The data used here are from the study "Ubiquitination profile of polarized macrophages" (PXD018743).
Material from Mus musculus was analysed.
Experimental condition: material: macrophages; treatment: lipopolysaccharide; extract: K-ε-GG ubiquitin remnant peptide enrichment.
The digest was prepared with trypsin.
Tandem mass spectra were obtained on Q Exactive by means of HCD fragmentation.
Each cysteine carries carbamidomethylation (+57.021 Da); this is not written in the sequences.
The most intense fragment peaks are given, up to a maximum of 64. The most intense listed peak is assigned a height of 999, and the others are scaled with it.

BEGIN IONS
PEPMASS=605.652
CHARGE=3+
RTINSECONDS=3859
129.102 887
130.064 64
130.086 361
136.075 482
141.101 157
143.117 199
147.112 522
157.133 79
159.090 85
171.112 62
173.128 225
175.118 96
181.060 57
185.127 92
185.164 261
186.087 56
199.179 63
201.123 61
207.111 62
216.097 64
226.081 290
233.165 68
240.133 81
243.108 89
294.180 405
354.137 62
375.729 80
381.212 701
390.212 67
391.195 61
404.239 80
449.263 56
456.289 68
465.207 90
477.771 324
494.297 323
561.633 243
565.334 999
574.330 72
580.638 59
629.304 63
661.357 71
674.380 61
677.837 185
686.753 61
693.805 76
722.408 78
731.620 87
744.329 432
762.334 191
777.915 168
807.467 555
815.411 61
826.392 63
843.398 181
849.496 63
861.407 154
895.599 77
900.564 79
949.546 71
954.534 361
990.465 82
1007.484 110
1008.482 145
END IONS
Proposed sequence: ENQKFDVFK(+114.04)AISFK (secure)
Modifications: a diglycine remnant of ubiquitin on K9
Intensity explained: 70%
Backbone bonds with an ion: 9 of 13
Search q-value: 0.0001
Stretches of unproven order: E1-Q3, K4-D6
Identified fragments:
565.334	y5
129.102	y1-H2O
381.212	y3
807.467	y6
147.112	y1
744.329	b6-H2O
294.180	y2
954.534	y7
130.086	y1-NH3
477.771	y7 2+
494.297	y4
226.081	b2-H2O
173.128	int IS-CO
762.334	b6
843.398	b7-H2O
777.915	y12-NH3 2+
861.407	b7
1008.482	b8
185.127	int AI
243.108	int NQ
990.465	b8-H2O
404.239	y6 2+
157.133	int AI-CO
722.408	y11 2+
574.330	int FK(+114.04)AI
390.212	int FK(+114.04)
216.097	a2
629.304	b5-H2O
354.137	b3-H2O
391.195	int KFD
201.123	int IS